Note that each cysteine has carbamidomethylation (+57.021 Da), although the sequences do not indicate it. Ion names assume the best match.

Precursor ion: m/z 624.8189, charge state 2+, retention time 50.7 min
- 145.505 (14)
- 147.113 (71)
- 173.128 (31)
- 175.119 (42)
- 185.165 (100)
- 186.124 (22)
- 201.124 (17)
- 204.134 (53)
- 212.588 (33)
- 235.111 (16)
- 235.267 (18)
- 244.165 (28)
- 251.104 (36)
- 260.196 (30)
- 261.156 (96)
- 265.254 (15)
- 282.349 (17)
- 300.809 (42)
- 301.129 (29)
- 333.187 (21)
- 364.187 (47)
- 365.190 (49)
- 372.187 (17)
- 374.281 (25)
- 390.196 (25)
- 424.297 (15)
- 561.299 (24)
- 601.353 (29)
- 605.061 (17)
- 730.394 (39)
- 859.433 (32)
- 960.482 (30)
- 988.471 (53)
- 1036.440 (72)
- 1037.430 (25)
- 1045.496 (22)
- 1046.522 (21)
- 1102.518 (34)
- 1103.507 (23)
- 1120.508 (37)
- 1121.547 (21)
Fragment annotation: 147.113 is y1; 186.124 is y2-H2O; 204.134 is y2; 261.156 is y3; 372.187 is y4-H2O; 390.196 is y4; 601.353 is b5; 730.394 is b6; 859.433 is b7; 960.482 is a8; 988.471 is b8; 1045.496 is b9; 1102.518 is b10
First choice: RMSLIEEEGGK - secure, 99%
Modified residues: none
Elemental formula: C51H89N15O19S
Error: +4.2 ppm
Matched intensity: 38%
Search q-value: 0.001

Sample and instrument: The material is from Rattus norvegicus. Conditions of this sample: strain: Sprague-Dawley; material: liver; treatment: none (standard diet alone); dose: 0 mg/kg body weight; medium: standard diet; time: 12 weeks. The protease here was trypsin. These are HCD spectra acquired on Q Exactive.